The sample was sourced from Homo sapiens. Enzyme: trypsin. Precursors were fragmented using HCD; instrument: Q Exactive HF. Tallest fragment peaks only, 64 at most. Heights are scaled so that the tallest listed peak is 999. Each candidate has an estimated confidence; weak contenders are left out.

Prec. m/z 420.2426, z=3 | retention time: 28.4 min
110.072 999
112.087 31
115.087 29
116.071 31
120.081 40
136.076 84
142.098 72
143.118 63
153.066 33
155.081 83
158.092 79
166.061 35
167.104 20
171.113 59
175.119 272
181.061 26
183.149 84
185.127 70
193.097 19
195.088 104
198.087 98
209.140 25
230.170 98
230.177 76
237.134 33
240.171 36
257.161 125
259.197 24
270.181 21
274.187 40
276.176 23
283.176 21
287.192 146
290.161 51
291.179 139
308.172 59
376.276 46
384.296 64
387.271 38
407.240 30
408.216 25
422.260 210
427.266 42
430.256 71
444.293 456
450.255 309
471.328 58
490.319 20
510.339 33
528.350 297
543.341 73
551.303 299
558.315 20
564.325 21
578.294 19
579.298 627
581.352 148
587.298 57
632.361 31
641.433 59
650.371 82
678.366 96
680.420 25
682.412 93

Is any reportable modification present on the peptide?
Yes. Modification list: a TMT 6/10/11-plex tag on the N-terminus.

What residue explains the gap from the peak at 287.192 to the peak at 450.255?
The difference is 163.063, which corresponds to tyrosine (Y), residue mass 163.063.

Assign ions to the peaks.
y1 175.119; y2 274.187; y3 387.271; y4 444.293; y5 581.352; y5(2+) 291.179; y6 680.420; b1 287.192; b2 450.255; b3 579.298; b4 678.366; b5(2+) 408.216; y1-17 158.092; y2-17 257.161; y4-17 427.266; y5-17 564.325; a1 259.197; a2 422.260; a3 551.303; a4 650.371; int GI-28 143.118; int GI 171.113; int HG 195.088; int VH-28 209.140; int VH 237.134; int GIV 270.181; int HGI 308.172; int VHGI 407.240; immonium H 110.072; immonium R-17 112.087; immonium Y 136.076; cleaved tag 230.170

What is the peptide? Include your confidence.
[+229.1629]-GYEVHGIVR (0.99)

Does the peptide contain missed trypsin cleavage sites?
No site was missed.

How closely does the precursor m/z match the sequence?
The calculated m/z is 420.2417, so the error is +2.1 ppm.

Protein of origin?
GDP-mannose 4,6 dehydratase (GMDS, O60547), residues 47 to 55.

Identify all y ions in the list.
y1, y2, y3, y4, y5 and y6.